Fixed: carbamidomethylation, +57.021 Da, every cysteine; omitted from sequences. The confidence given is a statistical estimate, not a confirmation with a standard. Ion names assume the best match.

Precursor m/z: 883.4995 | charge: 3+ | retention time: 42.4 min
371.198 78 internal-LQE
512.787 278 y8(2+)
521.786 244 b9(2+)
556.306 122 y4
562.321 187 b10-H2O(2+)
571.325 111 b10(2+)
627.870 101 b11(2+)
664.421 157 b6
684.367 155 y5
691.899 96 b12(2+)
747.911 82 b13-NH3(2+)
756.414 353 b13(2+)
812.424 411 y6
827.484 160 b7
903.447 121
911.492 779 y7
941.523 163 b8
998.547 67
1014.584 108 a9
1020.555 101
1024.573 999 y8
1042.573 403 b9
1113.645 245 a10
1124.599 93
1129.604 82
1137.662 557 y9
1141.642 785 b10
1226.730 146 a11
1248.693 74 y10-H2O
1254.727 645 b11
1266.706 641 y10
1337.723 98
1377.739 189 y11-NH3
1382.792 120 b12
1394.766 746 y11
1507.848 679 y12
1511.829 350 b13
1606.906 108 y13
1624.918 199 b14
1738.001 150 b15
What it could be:
* RPIPSIYNTVLQELIVQQHLMR, 99%
Chemical formula: C119H198N34O32S; Calculated mass: 2647.4632 Da; Matched intensity: 95%; Bonds covered: 13 of 21; Protein match: Protein THYLAKOID FORMATION 1, chloroplastic (THF1, Q9SKT0); Protein positions: 80-101; Measured neutral mass: 2647.477 Da

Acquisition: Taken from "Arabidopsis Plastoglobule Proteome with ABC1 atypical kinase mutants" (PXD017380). The material is from Arabidopsis thaliana. Experimental condition: strain: Col-0; time: 2.5 weeks growth; medium: soil, 16 hour photoperiod. Proteolytic enzyme: trypsin. Data acquired on Q Exactive.